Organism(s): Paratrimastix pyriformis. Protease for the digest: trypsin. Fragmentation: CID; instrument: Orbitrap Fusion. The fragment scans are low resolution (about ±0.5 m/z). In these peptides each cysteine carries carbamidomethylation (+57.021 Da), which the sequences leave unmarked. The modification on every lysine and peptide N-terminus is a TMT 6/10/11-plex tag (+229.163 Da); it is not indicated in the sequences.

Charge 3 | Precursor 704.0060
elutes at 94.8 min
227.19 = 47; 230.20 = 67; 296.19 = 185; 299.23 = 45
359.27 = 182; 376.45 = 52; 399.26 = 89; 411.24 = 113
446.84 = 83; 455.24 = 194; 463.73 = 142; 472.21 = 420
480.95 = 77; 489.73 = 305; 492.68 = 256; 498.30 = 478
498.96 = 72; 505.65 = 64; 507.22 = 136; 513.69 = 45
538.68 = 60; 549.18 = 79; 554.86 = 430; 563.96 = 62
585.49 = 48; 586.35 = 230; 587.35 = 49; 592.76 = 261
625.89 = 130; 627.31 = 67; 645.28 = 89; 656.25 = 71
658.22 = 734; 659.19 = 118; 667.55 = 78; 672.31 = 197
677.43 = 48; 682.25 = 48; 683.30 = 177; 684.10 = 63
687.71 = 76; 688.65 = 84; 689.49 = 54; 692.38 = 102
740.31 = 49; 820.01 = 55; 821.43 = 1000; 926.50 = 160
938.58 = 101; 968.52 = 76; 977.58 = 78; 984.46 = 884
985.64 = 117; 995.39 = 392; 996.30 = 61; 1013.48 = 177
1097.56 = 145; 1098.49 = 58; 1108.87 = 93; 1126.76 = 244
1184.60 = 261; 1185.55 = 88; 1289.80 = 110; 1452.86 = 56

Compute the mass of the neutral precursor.
That works out to 2108.996 Da: (m/z − 1.00728) × 3.

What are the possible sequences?
EINNPESIYYWCHR
Confidence in the match: almost certain

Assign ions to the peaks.
b1+	359.27
b5++	399.26
y5++	411.24
y3-NH3+	455.24
b6++	463.73
y3+	472.21
y6++	492.68
b7-H2O++	498.30
b7++	507.22
y7++	549.18
b8-H2O++	554.86
b8++	563.96
b3+	586.35
b3+ isotope	587.35
y8++	592.76
b9++	645.28
y4+	658.22
y4+ isotope	659.19
b4-NH3+	683.30
b4-NH3+ isotope	684.10
y5+	821.43
b6+	926.50
b13++	968.52
y6+	984.46
y6+ isotope	985.64
b7+	1013.48
y7+	1097.56
y7+ isotope	1098.49
b8+	1126.76
y8+	1184.60
y8+ isotope	1185.55
b9+	1289.80
b10+	1452.86

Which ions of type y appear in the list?
y3, y4, y5, y6, y7 and y8.

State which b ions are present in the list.
b1, b3, b5, b6, b7, b8, b9, b10 and b13.

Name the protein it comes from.
Deoxyhypusine synthase (PAPYR_7741, A0ABQ8UEW5), residues 191 to 204.